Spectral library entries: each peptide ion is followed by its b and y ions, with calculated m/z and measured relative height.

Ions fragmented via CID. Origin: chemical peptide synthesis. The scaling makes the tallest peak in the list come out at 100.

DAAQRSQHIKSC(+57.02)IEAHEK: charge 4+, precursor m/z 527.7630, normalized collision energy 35
147.11 1 y1
162.09 1 y4+++
187.07 7 b2
205.10 1 y5+++
207.11 1 y3++
242.63 2 y4++
258.11 7 b3
271.64 1 b5++
276.16 4 y2
296.14 1 y7+++
307.15 1 y5++
315.15 1 b6++
336.51 1 b9+++
363.69 2 y6++
367.85 1 y9+++
379.18 1 b7++
379.20 1 b10+++
386.17 1 b4
405.54 1 y10+++
408.21 1 b11+++
413.21 5 y3
443.71 4 y7++
447.71 9 b8++
461.56 13 b12+++
484.25 29 y4
487.22 9 y8++
493.92 4 y12+++
499.25 100 b13+++
504.25 10 b9++
542.27 5 b14+++
542.27 5 b5
551.27 10 y9++
565.95 3 b15+++
568.30 5 b10++
574.96 11 y14+++
607.81 11 y10++
611.63 50 b16+++
611.82 50 b11++
613.29 21 y5
617.65 44 y15+++
629.30 7 b6
654.65 42 b17+++
665.01 9 y17+++
676.34 26 y11++
691.83 6 b12++
726.38 10 y6
740.37 2 y12++
748.38 4 b13++
757.36 6 b7
783.89 3 y13++
812.90 3 b14++
848.42 8 b15++
861.94 1 y14++
886.41 1 y7
894.42 2 b8
961.49 1 y16++
973.44 5 y8
981.47 1 b17++
1007.50 2 b9
1101.54 2 y9
1135.60 1 b10
1214.62 1 y10

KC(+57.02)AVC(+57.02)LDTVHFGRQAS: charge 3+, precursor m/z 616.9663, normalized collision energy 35
177.09 1 y2
230.12 1 b4++
231.13 1 y4++
289.13 2 b2
305.15 1 y3
310.14 1 b5++
333.17 1 y6++
360.17 1 b3
366.68 1 b6++
401.70 24 y7++
424.19 1 b7++
451.24 3 y8++
459.24 3 b4
461.25 1 y4
474.72 3 b8++
501.76 22 y9++
518.27 22 y5
524.25 2 b9++
559.27 3 y10++
592.78 20 b10++
619.27 1 b5
665.34 34 y6
666.32 17 b11++
694.83 2 b12++
695.83 11 y12++
732.35 2 b6
745.36 13 y13++
772.88 7 b13++
780.88 32 y14++
802.40 29 y7
836.91 2 b14++
847.38 14 b7
860.90 100 y15++
872.42 3 b15++
901.46 3 y8
948.43 4 b8
1002.51 4 y9
1047.50 12 b9
1117.54 2 y10
1184.56 1 b10
1230.62 1 y11
1331.62 1 b11
1388.64 1 b12
1390.65 1 y12
1489.72 1 y13
1560.76 1 y14

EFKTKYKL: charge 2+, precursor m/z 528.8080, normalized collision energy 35
260.20 9 y2
276.18 2 y4++
277.12 3 b2
317.68 1 b5++
326.71 1 y5++
390.75 14 y6++
399.21 7 b6++
405.21 3 b3
423.26 11 y3
463.26 89 b7++
464.29 100 y7++
506.26 8 b4
551.36 8 y4
634.36 8 b5
652.40 34 y5
780.50 21 y6
797.42 4 b6
925.51 3 b7
927.57 1 y7

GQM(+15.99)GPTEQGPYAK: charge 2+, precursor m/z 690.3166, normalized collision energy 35
186.09 1 b2
218.15 3 y2
333.12 8 b3
381.21 1 y3
390.14 6 b4
447.22 1 y8++
478.27 14 y4
487.20 1 b5
524.26 1 y10++
535.29 32 y5
588.24 7 b6
597.78 100 y11++
661.81 1 y12++
663.35 25 y6
717.29 7 b7
792.39 12 y7
845.35 12 b8
893.44 2 y8
902.37 6 b9
990.49 26 y9
999.42 1 b10
1047.51 56 y10
1162.48 7 b11
1194.55 12 y11
1233.52 11 b12

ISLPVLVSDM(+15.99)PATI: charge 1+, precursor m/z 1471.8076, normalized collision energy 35
411.26 1 b4
510.33 3 b5
548.27 10 y5
623.41 3 b6
663.30 7 y6
722.48 9 b7
750.33 25 y7
809.51 4 b8
849.40 25 y8
924.54 21 b9
962.49 36 y9
1061.55 1 y10
1071.58 100 b10
1158.61 99 y11
1168.63 2 b11
1239.67 32 b12
1271.69 36 y12
1340.71 59 b13
1358.72 4 y13

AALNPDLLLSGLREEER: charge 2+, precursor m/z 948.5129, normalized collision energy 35
304.16 17 y2
370.21 2 b4
433.20 6 y3
467.26 1 b5
488.25 1 y8++
544.79 5 y9++
562.25 5 y4
582.29 3 b6
601.33 3 y10++
657.87 100 y11++
695.37 3 b7
715.39 2 y12++
718.35 2 y5
732.41 2 b14++
763.91 26 y13++
808.46 3 b8
820.93 6 y14++
831.43 1 y6
861.46 1 b16++
877.48 10 y15++
888.45 5 y7
912.99 4 y16++
921.54 6 b9
975.49 4 y8
1008.57 1 b10
1065.59 1 b11
1088.57 4 y9
1178.68 1 b12
1201.65 3 y10
1314.74 10 y11
1334.78 5 b13
1429.76 1 y12
1463.82 8 b14
1526.82 3 y13
1592.86 29 b15
1640.86 1 y14
1721.91 15 b16

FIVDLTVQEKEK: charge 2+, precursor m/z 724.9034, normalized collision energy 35
261.16 19 b2
276.16 4 y2
360.23 4 b3
404.25 10 y3
431.24 2 y7++
475.26 17 b4
487.78 9 y8++
533.29 10 y4
545.29 12 y9++
587.33 2 b10++
588.34 6 b5
594.83 100 y10++
651.37 14 y11++
651.85 14 b11++
661.35 25 y5
689.39 6 b6
760.42 27 y6
788.46 4 b7
861.47 57 y7
916.51 3 b8
974.55 30 y8
1045.56 7 b9
1089.58 41 y9
1173.65 4 b10
1188.65 46 y10
1301.73 1 y11
1302.69 13 b11